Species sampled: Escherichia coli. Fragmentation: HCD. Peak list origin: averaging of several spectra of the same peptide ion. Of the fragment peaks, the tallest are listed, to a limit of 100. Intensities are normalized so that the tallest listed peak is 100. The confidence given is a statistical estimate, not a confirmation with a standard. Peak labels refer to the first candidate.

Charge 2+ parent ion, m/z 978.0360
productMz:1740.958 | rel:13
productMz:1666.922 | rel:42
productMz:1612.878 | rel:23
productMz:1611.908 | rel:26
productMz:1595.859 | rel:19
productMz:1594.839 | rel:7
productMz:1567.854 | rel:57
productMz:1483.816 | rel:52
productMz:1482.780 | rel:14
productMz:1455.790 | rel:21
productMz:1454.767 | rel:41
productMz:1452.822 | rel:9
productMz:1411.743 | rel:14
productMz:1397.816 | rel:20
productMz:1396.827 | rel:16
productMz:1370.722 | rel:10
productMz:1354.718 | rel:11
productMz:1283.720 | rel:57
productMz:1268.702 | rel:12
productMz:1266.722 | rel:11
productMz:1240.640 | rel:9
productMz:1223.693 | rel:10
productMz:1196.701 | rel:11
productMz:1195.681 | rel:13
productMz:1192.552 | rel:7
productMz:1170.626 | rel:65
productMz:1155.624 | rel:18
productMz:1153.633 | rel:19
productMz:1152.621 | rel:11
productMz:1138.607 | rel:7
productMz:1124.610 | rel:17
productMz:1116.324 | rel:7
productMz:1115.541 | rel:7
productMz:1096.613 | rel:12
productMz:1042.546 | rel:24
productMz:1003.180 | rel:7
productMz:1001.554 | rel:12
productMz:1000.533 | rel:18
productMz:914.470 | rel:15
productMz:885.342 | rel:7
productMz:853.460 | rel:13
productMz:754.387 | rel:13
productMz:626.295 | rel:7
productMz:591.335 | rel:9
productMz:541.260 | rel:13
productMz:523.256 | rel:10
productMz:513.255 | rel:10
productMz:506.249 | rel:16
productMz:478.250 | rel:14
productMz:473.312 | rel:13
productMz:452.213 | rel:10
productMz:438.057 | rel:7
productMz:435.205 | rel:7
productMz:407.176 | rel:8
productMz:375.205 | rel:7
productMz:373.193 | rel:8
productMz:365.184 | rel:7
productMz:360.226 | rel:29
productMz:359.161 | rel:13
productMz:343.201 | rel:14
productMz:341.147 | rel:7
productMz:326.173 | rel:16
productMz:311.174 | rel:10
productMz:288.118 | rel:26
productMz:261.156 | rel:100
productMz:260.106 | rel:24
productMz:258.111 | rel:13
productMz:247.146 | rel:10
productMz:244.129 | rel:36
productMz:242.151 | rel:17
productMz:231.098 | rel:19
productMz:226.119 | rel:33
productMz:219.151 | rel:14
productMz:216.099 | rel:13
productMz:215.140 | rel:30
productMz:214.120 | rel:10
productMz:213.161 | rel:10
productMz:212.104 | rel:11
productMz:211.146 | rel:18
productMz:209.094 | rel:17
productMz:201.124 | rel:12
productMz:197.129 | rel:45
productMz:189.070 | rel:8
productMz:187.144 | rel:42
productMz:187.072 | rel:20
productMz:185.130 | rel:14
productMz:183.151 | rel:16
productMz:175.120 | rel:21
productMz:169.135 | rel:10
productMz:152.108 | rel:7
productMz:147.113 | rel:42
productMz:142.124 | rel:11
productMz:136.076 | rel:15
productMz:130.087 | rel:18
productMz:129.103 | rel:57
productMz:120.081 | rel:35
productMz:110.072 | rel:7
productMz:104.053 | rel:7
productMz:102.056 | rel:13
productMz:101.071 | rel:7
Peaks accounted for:
104.053  M immonium
120.081  F immonium
129.103  y(1)-H2O
130.087  y(1)-NH3
147.113  y(1)
187.144  a(2)
197.129  b(2)-H2O
215.140  b(2)
216.099  int GAS
242.151  int GAL
244.129  y(2)-NH3
260.106  int MGA
261.156  y(2)
343.201  y(3)-NH3
360.226  y(3)
373.193  int MGAL
435.205  int FVMG
473.312  y(4)
1096.613  a(11)
1124.610  b(11)
1195.681  a(12)
1196.701  a(12) M+1
1223.693  b(12)
1354.718  b(13)
1411.743  b(14)
1454.767  a(15)
1455.790  a(15) M+1
1482.780  b(15)
1567.854  a(16)
1595.859  b(16)
1740.958  y(17)
Hits: {"LTEGASILGLFVMGALVNK and a sodium ion in place of a proton (+21.982 Da), position not fixed by the fragments": 0.99}